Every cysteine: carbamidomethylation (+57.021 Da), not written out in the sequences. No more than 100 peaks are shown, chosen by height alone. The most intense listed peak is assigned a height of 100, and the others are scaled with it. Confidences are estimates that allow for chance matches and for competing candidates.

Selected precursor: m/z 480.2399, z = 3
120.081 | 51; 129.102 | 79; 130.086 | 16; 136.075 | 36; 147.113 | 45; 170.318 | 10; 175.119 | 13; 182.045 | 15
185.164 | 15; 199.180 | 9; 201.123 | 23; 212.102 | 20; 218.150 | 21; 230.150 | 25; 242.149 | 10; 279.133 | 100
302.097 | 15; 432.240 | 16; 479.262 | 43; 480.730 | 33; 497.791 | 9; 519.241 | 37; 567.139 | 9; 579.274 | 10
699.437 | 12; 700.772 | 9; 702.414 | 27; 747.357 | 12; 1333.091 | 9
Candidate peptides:
  SKAEYLDIADDAK: 90%
Molecular formula: C62H99N15O24; Theoretical neutral mass: 1437.6987 Da; Precursor error: -0.6 ppm; Bond coverage: 5 of 12; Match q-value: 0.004; Protein's organism: Flavobacterium johnsoniae; Measured neutral mass: 1437.698 Da
Annotation:
y1-H2O: 129.102
y1-NH3: 130.086
immonium Y: 136.075
y1: 147.113
y2-NH3: 201.123
y2: 218.150
internal ADD: 302.097
y5: 519.241
b5: 579.274
y7: 747.357

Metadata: Origin (species): Flavobacterium johnsoniae. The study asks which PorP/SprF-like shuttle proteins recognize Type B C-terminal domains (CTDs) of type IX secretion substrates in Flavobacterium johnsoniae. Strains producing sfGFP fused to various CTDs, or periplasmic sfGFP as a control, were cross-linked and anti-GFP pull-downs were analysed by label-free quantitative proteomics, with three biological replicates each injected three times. Conditions of this sample: strain: CJ1827 (streptomycin-resistant derivative of ATCC 17061); material: cell lysate; medium: Casitone Yeast Extract (CYE); extract: anti-GFP co-immunoprecipitation after DSSO cross-linking. For digestion, trypsin was used. Mass spectrometer used: Q Exactive Plus. Fragment m/z values are singly charged equivalents where a charge could be assigned, and as recorded otherwise.